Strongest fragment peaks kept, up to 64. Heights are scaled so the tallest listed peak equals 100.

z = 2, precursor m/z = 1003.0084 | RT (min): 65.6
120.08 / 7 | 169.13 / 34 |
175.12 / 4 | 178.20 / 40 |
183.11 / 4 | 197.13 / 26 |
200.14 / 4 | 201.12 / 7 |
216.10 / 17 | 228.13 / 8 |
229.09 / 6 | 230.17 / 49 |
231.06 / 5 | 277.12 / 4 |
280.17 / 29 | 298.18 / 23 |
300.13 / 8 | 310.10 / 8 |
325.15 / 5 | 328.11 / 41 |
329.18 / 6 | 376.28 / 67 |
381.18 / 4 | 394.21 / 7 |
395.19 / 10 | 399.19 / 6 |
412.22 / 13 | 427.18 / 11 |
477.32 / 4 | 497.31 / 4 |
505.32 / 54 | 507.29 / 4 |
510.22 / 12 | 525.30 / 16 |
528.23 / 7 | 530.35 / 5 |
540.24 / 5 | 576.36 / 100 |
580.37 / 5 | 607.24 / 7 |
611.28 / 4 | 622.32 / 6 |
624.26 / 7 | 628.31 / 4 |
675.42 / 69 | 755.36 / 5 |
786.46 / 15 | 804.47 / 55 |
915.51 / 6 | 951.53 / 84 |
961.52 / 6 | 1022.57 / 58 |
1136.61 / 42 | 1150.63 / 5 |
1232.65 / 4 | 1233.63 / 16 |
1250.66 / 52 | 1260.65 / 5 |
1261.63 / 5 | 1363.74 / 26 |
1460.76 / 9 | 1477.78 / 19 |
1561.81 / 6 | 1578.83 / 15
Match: DDPVTNLNNAFEVAEK[TMT6plex] (confidence 0.99)
Modifications: a TMT 6/10/11-plex tag on K16
Molecular formula: C84[13C]4H138N21[15N]O31
Calculated mass: 2004.0003 Da
Matched intensity: 88%
Backbone bonds with an ion: 14 of 15
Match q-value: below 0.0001
Protein: Alpha-actinin-4 (Actn4, P57780)
Position in protein: 219-234
Order not shown by the fragments: none
Assigned peaks:
ion	m/z
imm F	120.08
internal PV-CO	169.13
internal VT-H2O	183.11
internal PV	197.13
internal NL-CO	200.14
internal VT	201.12
internal TN	216.10
internal NL	228.13
internal NN	229.09
whole tag	230.17
b2+	231.06
internal FE	277.12
internal PVT-H2O	280.17
internal PVT	298.18
internal NNA	300.13
b3-H2O+	310.10
b3+	328.11
internal TNL	329.18
y1+	376.28
a4+	399.19
internal PVTN	412.22
b4+	427.18
y2+	505.32
b5-H2O+	510.22
internal PVTNL	525.30
b5+	528.23
y3+	576.36
b6-H2O+	624.26
y4+	675.42
b7+	755.36
y5-H2O+	786.46
y5+	804.47
y6+	951.53
y7+	1022.57
y8+	1136.61
y9-H2O+	1232.65
y9-NH3+	1233.63
y9+	1250.66
y10+	1363.74
y11-NH3+	1460.76
y11+	1477.78
y12-NH3+	1561.81
y12+	1578.83

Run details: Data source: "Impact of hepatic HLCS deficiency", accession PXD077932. The biological source of the sample is Mus musculus. Recorded for this sample: run type: fraction series; material: liver; genotype: Hlcs floxed; time: 24 h fasted; tmt mix: eGFP-injected control and iCre-injected Hlcs liver knockout; fraction: 20. Protein cleavage by trypsin. Precursors were fragmented using HCD; instrument: Orbitrap Fusion Lumos.